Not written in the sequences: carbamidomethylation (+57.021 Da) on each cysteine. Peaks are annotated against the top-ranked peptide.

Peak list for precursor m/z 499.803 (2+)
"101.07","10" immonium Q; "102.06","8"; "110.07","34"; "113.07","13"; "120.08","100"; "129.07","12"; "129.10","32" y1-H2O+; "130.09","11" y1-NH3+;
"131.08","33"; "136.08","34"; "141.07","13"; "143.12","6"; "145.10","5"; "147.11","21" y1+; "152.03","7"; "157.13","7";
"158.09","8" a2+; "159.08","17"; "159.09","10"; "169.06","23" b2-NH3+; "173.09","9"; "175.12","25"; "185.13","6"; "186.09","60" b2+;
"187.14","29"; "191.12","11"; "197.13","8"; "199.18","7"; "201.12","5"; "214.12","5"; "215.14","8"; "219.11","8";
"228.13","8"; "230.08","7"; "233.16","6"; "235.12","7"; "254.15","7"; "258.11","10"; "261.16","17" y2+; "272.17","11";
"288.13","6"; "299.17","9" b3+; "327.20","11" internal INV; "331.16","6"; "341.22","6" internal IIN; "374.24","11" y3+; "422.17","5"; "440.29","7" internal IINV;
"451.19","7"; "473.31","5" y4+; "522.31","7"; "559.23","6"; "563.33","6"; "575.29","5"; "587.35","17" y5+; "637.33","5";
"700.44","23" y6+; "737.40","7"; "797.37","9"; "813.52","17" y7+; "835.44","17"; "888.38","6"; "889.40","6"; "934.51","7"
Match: GQIINVLNK 99%
PTMs: none
Monoisotopic mass: 997.5920 Da
Intensity explained: 33%
Protein: Intersectin-1 (ITSN1, Q15811)
Protein positions: 1179-1187
Organism: Homo sapiens
Observed mass: 997.591 Da
Residues whose order the peaks leave open: G1-Q2

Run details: Sample species: Homo sapiens. Recorded for this sample: material: brain tissue; clinical group: idiopathic Parkinson's disease. The digesting enzyme was trypsin. Note that the data were acquired on Q Exactive HF with HCD fragmentation.